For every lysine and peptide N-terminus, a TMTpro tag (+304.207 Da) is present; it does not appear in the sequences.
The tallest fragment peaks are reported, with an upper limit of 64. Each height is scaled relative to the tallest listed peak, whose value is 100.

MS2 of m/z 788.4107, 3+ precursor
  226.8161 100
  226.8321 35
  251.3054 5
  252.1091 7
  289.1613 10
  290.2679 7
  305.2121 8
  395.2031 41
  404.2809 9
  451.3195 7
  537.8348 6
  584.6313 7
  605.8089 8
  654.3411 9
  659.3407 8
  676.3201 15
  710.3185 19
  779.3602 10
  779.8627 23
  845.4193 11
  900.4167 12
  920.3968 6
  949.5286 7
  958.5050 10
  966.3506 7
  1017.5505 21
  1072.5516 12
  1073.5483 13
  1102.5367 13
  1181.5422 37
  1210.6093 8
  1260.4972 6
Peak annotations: 289.1613 (y2+ +NR) | 659.3407 (y5+ +QLE) | 845.4193 (y6+ +W) | 958.5050 (y7+ +L) | 1072.5516 (y8+ +N) | 404.2809 (b1+ +V) | 1017.5505 (b6+) | 305.2121 (cleaved tag) | 1073.5483 (y8+ iso1)
First choice: VQEQLDHHNLWQLENR
Certainty: very likely
Next best: none close
Mods: only the fixed ones; Chemical formula: C97[13C]7H160N30[15N]2O31; Precursor error: -0.0 ppm; Intensity explained: 20%; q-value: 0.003; Measured neutral mass: 2362.210 Da

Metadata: Proteins were cut into peptides with trypsin. Source instrument: Orbitrap Fusion Lumos.